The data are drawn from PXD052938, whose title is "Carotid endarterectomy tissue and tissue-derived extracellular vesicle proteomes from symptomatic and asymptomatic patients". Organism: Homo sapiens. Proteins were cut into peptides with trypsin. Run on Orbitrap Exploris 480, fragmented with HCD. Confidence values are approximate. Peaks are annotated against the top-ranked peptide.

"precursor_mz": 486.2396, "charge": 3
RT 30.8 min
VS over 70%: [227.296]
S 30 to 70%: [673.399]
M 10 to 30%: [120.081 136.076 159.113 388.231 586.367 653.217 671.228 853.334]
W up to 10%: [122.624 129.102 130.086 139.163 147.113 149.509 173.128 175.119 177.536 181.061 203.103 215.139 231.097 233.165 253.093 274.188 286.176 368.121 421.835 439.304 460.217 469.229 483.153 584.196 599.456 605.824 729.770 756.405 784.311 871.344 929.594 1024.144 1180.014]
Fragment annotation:
y1: 175.119
y2: 274.188
y3: 388.231
y5: 586.367
y6: 673.399
b2: 253.093
b3: 368.121
b5: 584.196
b6: 671.228
b7: 784.311
b8: 871.344
b6-H2O: 653.217
b8-H2O: 853.334
int(SVV): 286.176
Possible peptides:
- DHDSESLSVVNVR 99%
Elemental formula: C59H97N19O24; Backbone bonds with an ion: 9 of 12; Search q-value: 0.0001; Protein match: Hemicentin-1 (HMCN1, Q96RW7); Taxon: Homo sapiens; Measured neutral mass: 1455.697 Da